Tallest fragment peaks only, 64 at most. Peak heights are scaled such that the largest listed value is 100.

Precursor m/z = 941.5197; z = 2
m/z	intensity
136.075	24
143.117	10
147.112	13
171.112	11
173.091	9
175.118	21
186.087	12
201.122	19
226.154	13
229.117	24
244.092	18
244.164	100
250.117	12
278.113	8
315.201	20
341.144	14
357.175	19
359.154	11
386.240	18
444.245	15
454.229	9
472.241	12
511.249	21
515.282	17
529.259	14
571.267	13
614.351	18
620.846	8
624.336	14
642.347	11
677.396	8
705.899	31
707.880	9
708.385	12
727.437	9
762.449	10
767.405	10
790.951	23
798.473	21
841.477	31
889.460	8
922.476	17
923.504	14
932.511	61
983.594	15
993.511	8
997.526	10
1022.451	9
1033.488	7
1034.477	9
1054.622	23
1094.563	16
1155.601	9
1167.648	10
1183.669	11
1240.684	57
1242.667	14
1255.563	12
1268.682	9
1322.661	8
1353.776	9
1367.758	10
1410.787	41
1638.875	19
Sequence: EATGLGLGEAK[+57.0215]ALVEAAPK (confidence 90%)
Formula: C82H140N22O28; Calculated monoisotopic mass: 1881.0207 Da; Observed mass: 1881.025 Da
Peak annotations: {"y2": 244.164, "precursor-H2O++": 932.511, "y12": 1240.684, "y14": 1410.787, "y14++": 705.899, "y17++": 841.477, "VE internal": 229.117, "y16++": 790.951, "y10": 1054.622, "b6-H2O": 511.249, "y8": 798.473, "y3": 315.201, "VE-CO internal": 201.122, "b17": 1638.875, "GLGE internal": 357.175, "y4": 386.240, "y6": 614.351, "y5": 515.282, "a5": 444.245, "y9": 983.594, "b7-H2O": 624.336, "b4-H2O": 341.144, "b6": 529.259, "y2-H2O": 226.154, "y1": 147.112, "b5": 472.241, "GL internal": 171.112, "y11": 1183.669, "b4": 359.154, "b7": 642.347, "GL-CO internal": 143.117, "y15++": 762.449, "b14": 1367.758, "b12": 1155.601, "b5-H2O": 454.229, "y13": 1353.776, "a2": 173.091, "y7": 727.437, "b13": 1268.682, "y12++": 620.846, "y13++": 677.396}

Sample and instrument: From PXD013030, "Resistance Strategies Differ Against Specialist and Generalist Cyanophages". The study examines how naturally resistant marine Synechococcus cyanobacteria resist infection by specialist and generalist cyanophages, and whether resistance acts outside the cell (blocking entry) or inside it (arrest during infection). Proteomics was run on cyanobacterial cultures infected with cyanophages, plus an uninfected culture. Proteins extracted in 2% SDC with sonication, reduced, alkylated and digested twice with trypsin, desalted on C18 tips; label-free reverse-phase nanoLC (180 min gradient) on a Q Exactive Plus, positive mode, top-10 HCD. Sample conditions: organism: Synechococcus; treatment: cyanophage infection. The enzyme used for digestion was trypsin. Which fragmentation method? HCD.